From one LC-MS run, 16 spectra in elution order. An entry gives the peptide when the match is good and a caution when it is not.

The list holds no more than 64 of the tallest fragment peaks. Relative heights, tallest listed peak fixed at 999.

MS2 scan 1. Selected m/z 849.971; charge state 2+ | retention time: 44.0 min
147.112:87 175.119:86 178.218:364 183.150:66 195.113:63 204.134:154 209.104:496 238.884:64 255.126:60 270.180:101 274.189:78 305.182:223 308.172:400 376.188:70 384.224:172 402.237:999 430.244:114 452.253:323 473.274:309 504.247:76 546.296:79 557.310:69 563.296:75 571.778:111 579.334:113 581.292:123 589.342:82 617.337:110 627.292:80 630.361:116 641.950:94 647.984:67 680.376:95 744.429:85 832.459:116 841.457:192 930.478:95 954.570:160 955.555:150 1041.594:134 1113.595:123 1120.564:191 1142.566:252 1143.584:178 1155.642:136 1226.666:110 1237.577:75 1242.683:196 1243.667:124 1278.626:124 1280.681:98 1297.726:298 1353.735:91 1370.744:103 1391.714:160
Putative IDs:
  KTVQSNSPISALAPTGK: 99%
Protein match: Vesicle-associated membrane protein-associated protein B/C (VAPB, O95292) | Taxon: Homo sapiens | Observed mass: 1697.927 Da | Order taken from the database: K1-V3, P8-I9, S10-A11
Fragment assignments: y1 147.112; y2 204.134; y3 305.182; y4-H2O 384.224; y4 402.237; y5 473.274; y8 744.429; precursor-NH3++ 841.457; y10 954.570; y11 1041.594; b11 1113.595; y12 1155.642; b12 1226.666; y13 1242.683; b13-NH3 1280.681; b13 1297.726; y14 1370.744

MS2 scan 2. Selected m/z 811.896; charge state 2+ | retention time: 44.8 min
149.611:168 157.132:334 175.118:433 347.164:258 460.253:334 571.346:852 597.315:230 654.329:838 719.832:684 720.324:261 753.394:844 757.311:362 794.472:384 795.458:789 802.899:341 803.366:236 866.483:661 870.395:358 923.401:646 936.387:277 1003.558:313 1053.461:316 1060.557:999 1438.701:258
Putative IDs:
  AISC(cam)MGHLVGHLGDR: 99%
Protein match: Cullin-associated NEDD8-dissociated protein 2 (CAND2, O75155) | Taxon: Homo sapiens | Observed mass: 1621.777 Da | Order taken from the database: A1-I2, S3-M5, G13-D14
Fragment assignments: a2 157.132; y1 175.118; y3 347.164; y4 460.253; y5 597.315; y6 654.329; y13++ 719.832; y7 753.394; b7 757.311; precursor-H2O++ 802.899; y8 866.483; b8 870.395; y9 1003.558; y10 1060.557

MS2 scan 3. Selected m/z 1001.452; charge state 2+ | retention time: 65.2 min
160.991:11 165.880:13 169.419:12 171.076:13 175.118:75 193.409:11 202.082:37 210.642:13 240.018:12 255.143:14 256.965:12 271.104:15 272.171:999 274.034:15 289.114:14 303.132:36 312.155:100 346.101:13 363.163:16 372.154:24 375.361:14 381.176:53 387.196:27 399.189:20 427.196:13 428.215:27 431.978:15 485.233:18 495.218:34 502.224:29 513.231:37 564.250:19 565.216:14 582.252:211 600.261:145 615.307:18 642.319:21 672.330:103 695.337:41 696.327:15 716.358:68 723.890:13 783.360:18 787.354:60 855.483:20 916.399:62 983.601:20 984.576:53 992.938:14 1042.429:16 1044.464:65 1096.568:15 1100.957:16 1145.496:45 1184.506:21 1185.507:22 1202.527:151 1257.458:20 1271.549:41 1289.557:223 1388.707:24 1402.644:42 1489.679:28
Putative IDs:
  (pyro)-QVTSNSLSGTQEDGLDDPR: 99%
Protein match: Alpha-2-macroglobulin receptor-associated protein (LRPAP1, P30533) | Taxon: Homo sapiens | Observed mass: 2000.889 Da | Order taken from the database: Q1-T3
Fragment assignments: y1 175.118; int SN 202.082; y2-NH3 255.143; int SNS-H2O 271.104; y2 272.171; int SNS 289.114; int TSN 303.132; b3 312.155; b4-H2O 381.176; y3 387.196; b4 399.189; a5 485.233; b5-H2O 495.218; y4 502.224; b5 513.231; y10-H2O++ 564.250; b6-H2O 582.252; b6 600.261; y5 615.307; y6 672.330; b7-H2O 695.337; b7-NH3 696.327; b8-NH3 783.360; y7 787.354; y8 916.399; precursor-NH3++ 992.938; y9 1044.464; y10 1145.496; y11-H2O 1184.506; y11-NH3 1185.507; y11 1202.527; y12-H2O 1271.549; y12 1289.557; y13 1402.644; y14 1489.679

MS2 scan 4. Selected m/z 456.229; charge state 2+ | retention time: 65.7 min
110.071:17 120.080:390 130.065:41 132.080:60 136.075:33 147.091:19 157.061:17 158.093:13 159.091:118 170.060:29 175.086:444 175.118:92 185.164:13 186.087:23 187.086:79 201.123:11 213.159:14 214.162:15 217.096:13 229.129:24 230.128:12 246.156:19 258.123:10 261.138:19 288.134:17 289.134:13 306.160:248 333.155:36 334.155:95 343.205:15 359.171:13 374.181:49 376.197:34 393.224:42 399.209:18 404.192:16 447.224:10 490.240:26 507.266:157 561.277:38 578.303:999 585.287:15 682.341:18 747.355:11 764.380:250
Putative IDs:
  FWANFAR: 99%
Protein match: Liver carboxylesterase 1 (CES1, P23141) | Taxon: Homo sapiens | Observed mass: 910.443 Da | Order taken from the database: none
Fragment assignments: immonium F 120.080; y1-NH3 158.093; immonium W 159.091; y1 175.118; int AN 186.087; y2-NH3 229.129; int WA-CO 230.128; y2 246.156; int WA 258.123; a2 306.160; int ANF 333.155; b2 334.155; y6-NH3++ 374.181; y3-NH3 376.197; y3 393.224; int ANFA 404.192; precursor-H2O++ 447.224; y4-NH3 490.240; y4 507.266; y5-NH3 561.277; y5 578.303; y6-NH3 747.355; y6 764.380

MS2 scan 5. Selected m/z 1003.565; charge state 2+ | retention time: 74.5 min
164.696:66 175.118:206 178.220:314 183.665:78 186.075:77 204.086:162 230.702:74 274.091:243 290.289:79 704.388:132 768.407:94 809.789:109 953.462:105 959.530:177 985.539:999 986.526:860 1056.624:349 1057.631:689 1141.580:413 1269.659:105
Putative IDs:
  VPLSVQLKPEVSPTQDIR: 60%
Observed mass: 2005.115 Da
Fragment assignments: y1 175.118; y10 1141.580; y11 1269.659

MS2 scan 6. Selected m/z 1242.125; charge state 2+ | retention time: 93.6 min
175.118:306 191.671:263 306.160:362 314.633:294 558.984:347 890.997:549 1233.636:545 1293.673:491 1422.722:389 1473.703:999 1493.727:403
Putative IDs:
  LALVNNNNHAEAYNNLAVLEMR: 60%
Observed mass: 2482.235 Da
Fragment assignments: y1 175.118; y2 306.160; precursor-NH3++ 1233.636; y11 1293.673; y12 1422.722; y13 1493.727

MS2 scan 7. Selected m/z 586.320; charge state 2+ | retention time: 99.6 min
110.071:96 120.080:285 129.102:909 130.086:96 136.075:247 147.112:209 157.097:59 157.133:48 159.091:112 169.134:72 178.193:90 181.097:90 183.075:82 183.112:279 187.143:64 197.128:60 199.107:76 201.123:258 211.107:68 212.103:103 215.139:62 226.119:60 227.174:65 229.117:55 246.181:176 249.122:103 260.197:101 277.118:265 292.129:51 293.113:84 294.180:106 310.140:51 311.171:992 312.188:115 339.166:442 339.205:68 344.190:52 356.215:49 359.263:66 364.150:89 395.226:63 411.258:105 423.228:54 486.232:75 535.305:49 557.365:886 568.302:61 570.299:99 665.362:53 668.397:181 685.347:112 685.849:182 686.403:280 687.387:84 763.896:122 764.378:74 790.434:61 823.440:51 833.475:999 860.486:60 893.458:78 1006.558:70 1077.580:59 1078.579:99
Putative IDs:
  (pyro)-QAGVFEPTIVK: 99%
Protein match: T-complex protein 1 subunit alpha (TCP1, P17987) | Taxon: Homo sapiens | Observed mass: 1170.625 Da | Order taken from the database: Q1-A2, G3-V4, P7-T8
Fragment assignments: immonium F 120.080; y1-H2O 129.102; y1-NH3 130.086; y1 147.112; b2 183.075; a3 212.103; y2 246.181; a4 311.171; b4 339.166; y3 359.263; int PTIV 411.258; b5 486.232; y5 557.365; y6-H2O 668.397; y6 686.403; y7 833.475

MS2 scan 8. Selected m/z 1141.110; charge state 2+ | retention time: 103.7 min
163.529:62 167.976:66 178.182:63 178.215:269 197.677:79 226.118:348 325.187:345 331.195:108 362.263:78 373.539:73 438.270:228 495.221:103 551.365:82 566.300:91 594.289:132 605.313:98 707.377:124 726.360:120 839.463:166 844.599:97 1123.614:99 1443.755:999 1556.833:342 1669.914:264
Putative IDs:
  ESAPQVLLPEEEKIIVEETK: 60%
Observed mass: 2280.205 Da
Fragment assignments: int PQ 226.118; int PQV 325.187; int PQVL 438.270; b5-H2O 495.221; b6-H2O 594.289; y5 605.313; b7-H2O 707.377; y12 1443.755; y13 1556.833; y14 1669.914

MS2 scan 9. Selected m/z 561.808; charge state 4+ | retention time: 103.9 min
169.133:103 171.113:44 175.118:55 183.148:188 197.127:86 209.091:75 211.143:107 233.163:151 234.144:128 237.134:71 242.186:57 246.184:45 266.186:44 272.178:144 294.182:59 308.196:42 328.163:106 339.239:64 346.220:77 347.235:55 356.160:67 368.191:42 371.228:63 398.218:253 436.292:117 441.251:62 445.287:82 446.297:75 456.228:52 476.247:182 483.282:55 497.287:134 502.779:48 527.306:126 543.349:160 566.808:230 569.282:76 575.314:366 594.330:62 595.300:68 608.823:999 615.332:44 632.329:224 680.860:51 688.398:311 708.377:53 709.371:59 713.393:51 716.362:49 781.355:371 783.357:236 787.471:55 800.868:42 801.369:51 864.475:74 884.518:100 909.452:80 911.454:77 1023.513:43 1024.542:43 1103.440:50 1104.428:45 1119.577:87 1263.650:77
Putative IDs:
  DNKSPLHLVQMPPVIVETAR: 90%
Protein match: Phosphatidylinositol 4-kinase type 2-alpha (PI4K2A, Q9BTU6) | Taxon: Homo sapiens | Observed mass: 2243.203 Da | Order taken from the database: D1-V9, E17-A19
Fragment assignments: y1 175.118; int PPV 294.182; int VQMP 456.228; y4 476.247; b9++ 502.779; b10++ 566.808; y5 575.314; b11++ 632.329; b12++ 680.860; y6 688.398; y7 787.471; y8 884.518; b11 1263.650
Further peaks fit a co-eluting peptide: FLHVPDTFEGHFDGVPVISK (4+), giving y2 234.144; b3 398.218; y4 446.297; b4 497.287; y5 543.349; b6 709.371

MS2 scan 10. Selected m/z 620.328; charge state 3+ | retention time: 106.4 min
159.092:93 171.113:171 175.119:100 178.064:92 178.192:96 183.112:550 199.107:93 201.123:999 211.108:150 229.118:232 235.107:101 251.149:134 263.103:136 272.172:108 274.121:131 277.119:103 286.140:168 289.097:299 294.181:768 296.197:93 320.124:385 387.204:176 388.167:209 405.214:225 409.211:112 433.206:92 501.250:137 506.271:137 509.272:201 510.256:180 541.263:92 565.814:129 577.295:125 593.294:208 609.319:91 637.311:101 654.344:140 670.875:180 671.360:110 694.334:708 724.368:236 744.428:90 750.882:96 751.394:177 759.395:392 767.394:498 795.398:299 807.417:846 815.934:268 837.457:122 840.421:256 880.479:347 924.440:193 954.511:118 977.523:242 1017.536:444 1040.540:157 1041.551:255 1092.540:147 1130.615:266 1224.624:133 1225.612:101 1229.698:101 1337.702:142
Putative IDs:
  EVIC(cam)QVLHLGTVTDFK: 99%
Protein match: OX-2 membrane glycoprotein (CD200, P41217) | Taxon: Homo sapiens | Observed mass: 1857.962 Da | Order taken from the database: E1-V2, C4-Q5, G10-T11, F15-K16
Fragment assignments: int LG 171.113; a2 201.123; b2-H2O 211.108; b2 229.118; int LH 251.149; int IC(cam) 274.121; int C(cam)Q 289.097; y2 294.181; int C(cam)QV 388.167; y3 409.211; int VIC(cam)Q 501.250; y9++ 509.272; y4 510.256; y10++ 565.814; y5 609.319; y13-NH3++ 750.882; y13++ 759.395; y7 767.394; y14-NH3++ 807.417; y14++ 815.934; y8 880.479; y9 1017.536; y10 1130.615; y11 1229.698
Further peaks fit a co-eluting peptide: FDGILGMAYPR (2+), giving y1 175.119; b2 263.103; y2 272.172; b3 320.124; b4 433.206; y4 506.271; y5 637.311; y6 694.334; y9 977.523

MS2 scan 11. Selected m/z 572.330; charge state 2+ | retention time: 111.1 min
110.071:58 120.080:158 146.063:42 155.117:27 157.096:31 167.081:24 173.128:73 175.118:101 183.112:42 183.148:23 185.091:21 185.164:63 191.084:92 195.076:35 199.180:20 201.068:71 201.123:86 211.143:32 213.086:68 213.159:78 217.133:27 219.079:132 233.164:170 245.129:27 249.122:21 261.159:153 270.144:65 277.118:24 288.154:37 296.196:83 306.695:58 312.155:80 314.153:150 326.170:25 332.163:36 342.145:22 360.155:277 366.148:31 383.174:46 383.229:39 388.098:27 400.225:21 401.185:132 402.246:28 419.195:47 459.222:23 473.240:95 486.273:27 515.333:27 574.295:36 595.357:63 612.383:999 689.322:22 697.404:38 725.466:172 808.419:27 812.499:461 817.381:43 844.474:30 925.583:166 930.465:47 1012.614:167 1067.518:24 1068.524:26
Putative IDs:
  MSLSLPLINR: 99%
Protein match: GDH/6PGL endoplasmic bifunctional protein (H6PD, O95479) | Taxon: Homo sapiens | Observed mass: 1142.645 Da | Order taken from the database: I8-N9
Fragment assignments: int SL-CO 173.128; y1 175.118; int SL-H2O 183.112; int LP-CO 183.148; a2 191.084; b2-H2O 201.068; int SL 201.123; int LP 211.143; b2 219.079; int SLS-H2O 270.144; int SLS 288.154; y5++ 306.695; b3-H2O 314.153; b3 332.163; b4-H2O 401.185; y3 402.246; b4 419.195; y4 515.333; y5-NH3 595.357; y5 612.383; y6 725.466; y7 812.499; y8 925.583; y9 1012.614

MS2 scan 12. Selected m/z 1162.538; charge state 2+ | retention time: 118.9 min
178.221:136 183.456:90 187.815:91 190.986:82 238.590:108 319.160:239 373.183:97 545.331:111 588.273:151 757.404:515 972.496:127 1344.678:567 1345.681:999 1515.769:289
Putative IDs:
  EMYDDGVGLPFQSQPDLIGDK: 90%
Protein match: Protein O-GlcNAcase (OGA, O60502) | Taxon: Homo sapiens | Observed mass: 2323.061 Da | Order taken from the database: E1-L9, P10-Q12, S13-Q14, P15-D16, G19-K21
Fragment assignments: y3 319.160; int PFQ 373.183; y5 545.331; int PFQSQ 588.273; y7 757.404; y9 972.496; y12 1344.678

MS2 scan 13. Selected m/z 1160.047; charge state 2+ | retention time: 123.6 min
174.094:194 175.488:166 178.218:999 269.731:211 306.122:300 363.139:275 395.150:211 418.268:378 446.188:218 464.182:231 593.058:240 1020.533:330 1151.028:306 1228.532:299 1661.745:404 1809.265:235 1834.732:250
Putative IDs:
  (pyro)-QGHGTESSGSGLFALC(cam)TLDGTLK: 90%
Protein match: KICSTOR complex protein ITFG2 (ITFG2, Q969R8) | Taxon: Homo sapiens | Observed mass: 2318.079 Da | Order taken from the database: Q1-H3, E6-F13, L15-D19, G20-K23
Fragment assignments: b3 306.122; b4 363.139; y4 418.268; b5 464.182; y9 1020.533; precursor-H2O++ 1151.028; b13 1228.532

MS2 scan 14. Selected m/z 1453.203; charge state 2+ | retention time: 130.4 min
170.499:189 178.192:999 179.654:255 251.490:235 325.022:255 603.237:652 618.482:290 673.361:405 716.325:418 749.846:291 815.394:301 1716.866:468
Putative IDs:
  (pyro)-QNYVDLVSSLSPSLESSSQVEPGTDRK: 60%
Observed mass: 2904.391 Da
Fragment assignments: b5 603.237; y6 673.361; b6 716.325; b7 815.394

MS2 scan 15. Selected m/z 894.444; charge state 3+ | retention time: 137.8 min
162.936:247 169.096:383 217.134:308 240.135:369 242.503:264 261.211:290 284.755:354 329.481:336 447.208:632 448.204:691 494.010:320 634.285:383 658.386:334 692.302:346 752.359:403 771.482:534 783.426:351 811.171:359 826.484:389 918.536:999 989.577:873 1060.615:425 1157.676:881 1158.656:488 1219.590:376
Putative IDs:
  FPSSLTSSLC(cam)TDNNPAAFLVNQAVK: 90%
Protein match: Tectonic-1 (TCTN1, Q2MV58) | Taxon: Homo sapiens | Observed mass: 2680.310 Da | Order taken from the database: F1-N14, V20-K25
Fragment assignments: a2 217.134; int PAA 240.135; y6 658.386; y7 771.482; y8 918.536; y9 989.577; y10 1060.615; y11 1157.676

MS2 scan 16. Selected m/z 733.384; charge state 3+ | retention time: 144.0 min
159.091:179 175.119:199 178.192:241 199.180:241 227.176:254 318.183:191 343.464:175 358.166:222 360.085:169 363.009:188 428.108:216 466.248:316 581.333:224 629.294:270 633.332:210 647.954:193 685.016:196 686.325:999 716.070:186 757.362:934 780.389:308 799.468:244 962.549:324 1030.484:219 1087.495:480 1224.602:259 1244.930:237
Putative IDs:
  GGVPSLIAGLFVGC(cam)LAGYGAYR: 90%
Protein match: Transmembrane protein 14A (TMEM14A, Q9Y6G1) | Taxon: Homo sapiens | Observed mass: 2197.130 Da | Order taken from the database: G1-V12, C14-L15, G19-Y21
Fragment assignments: y1 175.119; int LI-CO 199.180; int LI 227.176; int GLF 318.183; y4 466.248; y5 629.294; y6 686.325; y7 757.362; y9 1030.484; y10 1087.495

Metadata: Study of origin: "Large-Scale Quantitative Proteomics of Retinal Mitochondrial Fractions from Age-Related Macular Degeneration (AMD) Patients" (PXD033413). The origin of the sample is Homo sapiens. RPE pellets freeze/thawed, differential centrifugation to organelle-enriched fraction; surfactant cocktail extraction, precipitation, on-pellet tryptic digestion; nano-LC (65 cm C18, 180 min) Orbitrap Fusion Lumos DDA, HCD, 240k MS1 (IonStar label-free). The sample: material: retinal pigment epithelium, organelle-enriched fraction; clinical group: early AMD (Minnesota Grading System stage 2). Proteins were cut into peptides with trypsin. Mass spectrometer used: Orbitrap Fusion Lumos.